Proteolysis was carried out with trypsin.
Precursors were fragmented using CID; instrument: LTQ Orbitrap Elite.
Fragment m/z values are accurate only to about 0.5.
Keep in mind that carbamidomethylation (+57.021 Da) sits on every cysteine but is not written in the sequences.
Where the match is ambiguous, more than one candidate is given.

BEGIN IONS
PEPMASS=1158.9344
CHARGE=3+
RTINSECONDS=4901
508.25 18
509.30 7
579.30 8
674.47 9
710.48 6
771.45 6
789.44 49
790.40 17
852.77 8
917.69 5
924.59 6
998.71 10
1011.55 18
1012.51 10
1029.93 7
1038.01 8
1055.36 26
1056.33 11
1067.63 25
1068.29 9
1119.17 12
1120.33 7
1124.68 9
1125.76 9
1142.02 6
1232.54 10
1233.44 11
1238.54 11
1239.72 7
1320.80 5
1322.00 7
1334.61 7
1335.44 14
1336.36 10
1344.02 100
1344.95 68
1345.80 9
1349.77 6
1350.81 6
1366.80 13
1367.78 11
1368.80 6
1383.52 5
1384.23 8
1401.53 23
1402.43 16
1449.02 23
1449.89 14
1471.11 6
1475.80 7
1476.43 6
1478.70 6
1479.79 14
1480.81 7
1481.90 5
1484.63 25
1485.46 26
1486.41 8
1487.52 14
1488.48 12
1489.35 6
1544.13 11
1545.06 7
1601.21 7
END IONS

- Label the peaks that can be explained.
  508.25 = y4; 579.30 = y5 +A; 710.48 = y6 +M; 924.59 = y8 +TL; 1011.55 = y9 +S; 1124.68 = y10 +L; 1238.54 = y11 +N; 1366.80 = y12 +Q; 1479.79 = y13 +L; 1038.01 = y18++; 1344.02 = y23++; 1487.52 = y26++ +GDD; 1544.13 = y27++ +L; 674.47 = b6; 789.44 = b7 +D; 998.71 = b17++; 1055.36 = b18++ +L; 1119.17 = b19++ +Q; 1232.54 = b21++ +NL; 1449.02 = b25++; 1484.63 = b26++ +A; 1349.77 = y12-NH3; 771.45 = b7-H2O; 509.30 = y4 M+1; 790.40 = b7 M+1; 1012.51 = y9 M+1; 1239.72 = y11 M+1; 1367.78 = y12 M+1; 1480.81 = y13 M+1

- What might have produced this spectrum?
  FKLLGDDPKEEEKLESHLQNLSTLMAPTYK [confident]

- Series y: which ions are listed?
  y4, y5, y6, y8, y9, y10, y11, y12, y13, y18, y23, y26 and y27.

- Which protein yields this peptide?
  Methylcytosine dioxygenase TET2 (TET2, Q6N021), residues 1309 to 1338.

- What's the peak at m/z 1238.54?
  m/z: 1238.54 | Ion: y11 | Description: the last 11 residues (NLSTLMAPTYK), charge 1+